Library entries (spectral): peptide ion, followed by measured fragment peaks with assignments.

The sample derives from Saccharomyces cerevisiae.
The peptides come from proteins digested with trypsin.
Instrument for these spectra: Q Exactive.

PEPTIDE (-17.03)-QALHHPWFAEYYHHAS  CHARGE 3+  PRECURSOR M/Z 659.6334
m=136.075 h=85.40 immonium Y
m=147.112 h=20.41
m=159.091 h=19.95 immonium W
m=175.118 h=10.85
m=183.112 h=11.19
m=187.144 h=100.00
m=207.111 h=25.54
m=209.103 h=20.87
m=214.155 h=21.08
m=215.138 h=30.66
m=226.154 h=10.67
m=235.108 h=10.32
m=244.165 h=30.93
m=256.144 h=11.22
m=275.124 h=24.58
m=284.138 h=20.46
m=314.144 h=44.02 y3
m=339.167 h=37.06
m=405.221 h=21.68 a4
m=413.210 h=67.97
m=427.207 h=41.36 b7^2
m=433.219 h=39.21 b4
m=451.202 h=20.96 y4
m=486.742 h=19.81
m=500.740 h=21.03 b8^2
m=542.283 h=41.11 a5
m=570.276 h=91.55 b5
m=589.318 h=28.10
m=777.334 h=10.49 y6
m=789.383 h=11.57
m=807.400 h=24.72
m=853.408 h=20.58 b7
m=892.473 h=63.43
m=977.417 h=11.97 y8
m=1071.525 h=11.15 b9
m=1077.556 h=24.37
m=1083.506 h=10.30
m=1193.597 h=18.68
m=1200.561 h=9.91 b10
m=1322.642 h=22.13
Probability correct: 0.99